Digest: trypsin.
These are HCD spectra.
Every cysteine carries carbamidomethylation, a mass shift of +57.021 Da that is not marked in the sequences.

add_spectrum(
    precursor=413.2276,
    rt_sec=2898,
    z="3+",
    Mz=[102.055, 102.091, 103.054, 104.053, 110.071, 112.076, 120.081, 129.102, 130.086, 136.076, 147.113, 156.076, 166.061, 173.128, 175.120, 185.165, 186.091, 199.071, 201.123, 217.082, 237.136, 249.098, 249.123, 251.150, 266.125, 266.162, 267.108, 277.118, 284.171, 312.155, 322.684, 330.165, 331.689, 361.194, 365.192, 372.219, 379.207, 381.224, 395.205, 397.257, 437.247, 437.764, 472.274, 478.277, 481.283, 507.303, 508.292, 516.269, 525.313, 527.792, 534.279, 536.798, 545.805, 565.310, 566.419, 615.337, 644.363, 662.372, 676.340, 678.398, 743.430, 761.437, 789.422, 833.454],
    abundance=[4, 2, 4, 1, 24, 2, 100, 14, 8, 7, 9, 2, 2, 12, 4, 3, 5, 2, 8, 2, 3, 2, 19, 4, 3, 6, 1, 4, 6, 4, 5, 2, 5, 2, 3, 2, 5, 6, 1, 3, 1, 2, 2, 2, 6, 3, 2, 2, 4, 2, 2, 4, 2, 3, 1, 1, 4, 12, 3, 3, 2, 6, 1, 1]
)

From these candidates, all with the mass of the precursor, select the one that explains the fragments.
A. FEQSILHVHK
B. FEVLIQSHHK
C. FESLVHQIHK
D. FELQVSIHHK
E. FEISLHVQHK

C, that is, FESLVHQIHK.

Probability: 99%
Fragment matches: 102.055 is E immonium; 110.071 is H immonium; 120.081 is F immonium; 129.102 is y1-H2O; 130.086 is y1-NH3; 147.113 is y1; 173.128 is internal SL-CO; 199.071 is internal ES-H2O; 201.123 is internal SL; 217.082 is internal ES; 237.136 is internal VH; 249.123 is a2; 251.150 is internal IH; 266.125 is internal HQ; 266.162 is y2-H2O; 277.118 is b2; 284.171 is y2; 312.155 is internal ESL-H2O; 330.165 is internal ESL; 331.689 is y5++; 365.192 is internal VHQ; 379.207 is internal HQI; 381.224 is y6++; 397.257 is y3; 437.247 is internal SLVH; 437.764 is y7++; 472.274 is y8-H2O++; 478.277 is internal LVHQ; 481.283 is y8++; 507.303 is y4-H2O; 508.292 is y4-NH3; 516.269 is internal HQIH; 525.313 is y4; 536.798 is y9-H2O++; 545.805 is y9++; 662.372 is y5; 761.437 is y6